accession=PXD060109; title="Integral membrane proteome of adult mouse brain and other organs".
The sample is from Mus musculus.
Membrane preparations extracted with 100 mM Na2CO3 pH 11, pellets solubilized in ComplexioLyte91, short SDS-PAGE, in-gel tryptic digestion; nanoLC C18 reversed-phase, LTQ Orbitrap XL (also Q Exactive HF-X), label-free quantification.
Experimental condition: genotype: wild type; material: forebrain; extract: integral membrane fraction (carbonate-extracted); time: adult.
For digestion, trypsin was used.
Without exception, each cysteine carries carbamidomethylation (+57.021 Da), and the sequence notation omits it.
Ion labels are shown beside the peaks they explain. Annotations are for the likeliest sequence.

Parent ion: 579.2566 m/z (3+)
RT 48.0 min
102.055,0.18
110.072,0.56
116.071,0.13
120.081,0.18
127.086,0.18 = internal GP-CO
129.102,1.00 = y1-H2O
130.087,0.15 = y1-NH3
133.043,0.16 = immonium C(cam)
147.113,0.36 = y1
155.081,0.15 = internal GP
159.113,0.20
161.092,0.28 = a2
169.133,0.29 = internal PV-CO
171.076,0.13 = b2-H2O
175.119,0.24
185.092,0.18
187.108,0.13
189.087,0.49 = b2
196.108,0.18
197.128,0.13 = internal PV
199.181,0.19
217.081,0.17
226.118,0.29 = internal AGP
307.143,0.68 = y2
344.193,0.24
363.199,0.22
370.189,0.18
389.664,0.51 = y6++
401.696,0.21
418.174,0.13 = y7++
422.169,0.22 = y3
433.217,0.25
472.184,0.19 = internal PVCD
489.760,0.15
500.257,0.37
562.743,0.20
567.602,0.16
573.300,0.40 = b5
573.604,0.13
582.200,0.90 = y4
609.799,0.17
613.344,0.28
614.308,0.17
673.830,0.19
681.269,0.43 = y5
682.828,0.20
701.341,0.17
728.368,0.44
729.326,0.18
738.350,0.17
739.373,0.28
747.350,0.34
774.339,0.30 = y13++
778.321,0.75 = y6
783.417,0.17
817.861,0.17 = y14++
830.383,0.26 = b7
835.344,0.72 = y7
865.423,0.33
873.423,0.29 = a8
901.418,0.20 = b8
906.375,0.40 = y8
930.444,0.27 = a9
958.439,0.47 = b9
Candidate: TSIRDPCAGPVCDCK 99%
Modifications: only the fixed ones
Chemical formula: C68H114N22O25S3
Error: -0.5 ppm
Explained intensity: 59%
Protein: Voltage-dependent calcium channel subunit alpha-2/delta-1 (Cacna2d1, O08532)
Location: 828-842
Observed mass: 1734.748 Da
Order taken from the database: I3-D5, P6-C7